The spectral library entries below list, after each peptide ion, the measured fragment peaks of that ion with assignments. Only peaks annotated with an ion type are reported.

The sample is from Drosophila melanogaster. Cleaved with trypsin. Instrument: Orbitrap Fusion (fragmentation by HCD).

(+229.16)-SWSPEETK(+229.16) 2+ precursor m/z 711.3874
[
159.092 <36> <imm W>
199.108 <21> <int. PE-28>
227.103 <39> <int. PE>
230.170 <999> <intact tag>
289.207 <183> <a_1>
317.202 <557> <b_1>
356.145 <49> <int. PEE>
376.276 <320> <y_1>
416.734 <18> <y_5^2>
457.192 <25> <int. PEET>
475.287 <223> <a_2>
477.323 <330> <y_2>
485.271 <61> <b_2-18>
503.282 <382> <b_2>
562.319 <207> <a_3>
572.303 <82> <b_3-18>
588.356 <43> <y_3-18>
590.314 <530> <b_3>
606.366 <230> <y_3>
702.382 <117> <precursor-18^2>
717.399 <23> <y_4-18>
735.409 <92> <y_4>
788.410 <53> <a_5>
814.452 <40> <y_5-18>
816.409 <154> <b_5>
832.462 <870> <y_5>
901.490 <58> <y_6-18>
917.453 <62> <a_6>
919.494 <359> <y_6>
945.452 <192> <b_6>
1018.505 <22> <a_7>
1046.499 <70> <b_7>
1105.573 <153> <y_7>
]
Reliability: 0.99